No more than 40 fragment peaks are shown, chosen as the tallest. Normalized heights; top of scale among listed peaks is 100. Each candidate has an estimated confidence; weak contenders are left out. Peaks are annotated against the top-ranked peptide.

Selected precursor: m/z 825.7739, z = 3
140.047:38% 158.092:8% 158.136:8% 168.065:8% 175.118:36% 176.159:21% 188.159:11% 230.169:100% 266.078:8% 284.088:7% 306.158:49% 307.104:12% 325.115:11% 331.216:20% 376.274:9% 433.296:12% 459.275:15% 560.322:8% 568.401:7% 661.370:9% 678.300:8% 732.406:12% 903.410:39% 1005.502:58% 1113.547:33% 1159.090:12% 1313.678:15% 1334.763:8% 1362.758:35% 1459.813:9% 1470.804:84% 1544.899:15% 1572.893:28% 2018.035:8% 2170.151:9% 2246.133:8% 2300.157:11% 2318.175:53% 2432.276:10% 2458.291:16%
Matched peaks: 175.118 is y1, 306.158 is y2, 678.300 is y5, 903.410 is y7, 1113.547 is y9, 1470.804 is y10, 331.216 is b1, 459.275 is b2, 560.322 is b3, 661.370 is b4, 732.406 is b5, 1005.502 is b8, 1362.758 is b9, 1459.813 is b10, 1572.893 is b11, 2170.151 is b16, 158.092 is y1-NH3, 1334.763 is a9, 1544.899 is a11, 568.401 is K[TMT6plex]PL internal, 230.169 is intact tag
Best match: [TMT6plex]-TQTTASADK[TMT6plex]PLPQGWEMR (99%)
PTMs: a TMT 6/10/11-plex tag on the N-terminus and a TMT 6/10/11-plex tag on K9 | Molecular formula: C102[13C]8H177N27[15N]2O33S | Monoisotopic mass: 2474.2993 Da | Mass error: +0.2 ppm | Intensity explained: 68% | Bonds covered: 12 of 17 | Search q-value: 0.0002 | From protein: HECT-type E3 ubiquitin transferase (NEMVEDRAFT_v1g158690, A7RHD7) | Residues whose order the peaks leave open: S6-D8, P12-Q13, G14-E16

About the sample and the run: The sample analysed here came from Nematostella vectensis. Recorded for this sample: material: decellularized mesoglea (extracellular matrix). For digestion, trypsin was used. The instrument was Q Exactive.